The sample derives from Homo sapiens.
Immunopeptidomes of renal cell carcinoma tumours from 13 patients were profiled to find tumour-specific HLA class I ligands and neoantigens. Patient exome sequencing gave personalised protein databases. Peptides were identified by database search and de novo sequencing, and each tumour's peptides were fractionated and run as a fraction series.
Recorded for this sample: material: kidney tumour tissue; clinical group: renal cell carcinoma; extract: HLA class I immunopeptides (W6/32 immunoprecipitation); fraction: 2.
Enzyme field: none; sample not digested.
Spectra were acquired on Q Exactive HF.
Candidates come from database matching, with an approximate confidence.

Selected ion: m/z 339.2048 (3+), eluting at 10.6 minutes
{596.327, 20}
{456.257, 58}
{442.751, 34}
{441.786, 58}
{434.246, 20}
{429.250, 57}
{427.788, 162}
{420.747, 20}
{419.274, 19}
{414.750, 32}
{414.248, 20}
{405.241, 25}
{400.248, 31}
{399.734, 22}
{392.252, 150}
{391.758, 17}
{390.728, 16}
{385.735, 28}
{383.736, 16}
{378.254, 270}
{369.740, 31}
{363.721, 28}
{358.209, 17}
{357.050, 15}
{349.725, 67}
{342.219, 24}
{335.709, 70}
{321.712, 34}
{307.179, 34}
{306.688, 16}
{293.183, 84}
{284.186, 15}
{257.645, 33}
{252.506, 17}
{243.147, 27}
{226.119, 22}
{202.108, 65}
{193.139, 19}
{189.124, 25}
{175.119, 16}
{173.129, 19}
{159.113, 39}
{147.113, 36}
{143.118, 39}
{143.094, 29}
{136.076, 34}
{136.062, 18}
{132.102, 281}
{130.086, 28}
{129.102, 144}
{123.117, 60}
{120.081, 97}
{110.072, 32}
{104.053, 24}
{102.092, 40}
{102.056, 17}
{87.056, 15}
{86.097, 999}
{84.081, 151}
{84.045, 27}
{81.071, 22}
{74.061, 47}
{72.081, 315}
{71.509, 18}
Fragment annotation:
- y1 +L, 132.102
- y2 +G, 189.124
- b3 +RRS, 400.248
- b4^2+ +N, 257.645
- b5^2+ +V, 307.179
- b6^2+ +L, 363.721
- b7^2+ +T, 414.248
- b8^2+ +G, 442.751
- b5-NH3, 596.327
- b7-H2O^2+, 405.241
- b8-NH3^2+, 434.246
- immonium V, 72.081
- immonium T, 74.061
- immonium L/I, 86.097
- immonium N, 87.056
Best hit: RRSNVLTGL
ID confidence: 99%
Not ruled out: none close
Theoretical neutral mass: 1014.5934 Da
Backbone bonds with an ion: 6 of 8
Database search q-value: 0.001
Protein: E3 SUMO-protein ligase CBX4 (CBX4, O00257)
Location: 88-96
Organism: Homo sapiens
Residues the ladder does not order: R1-S3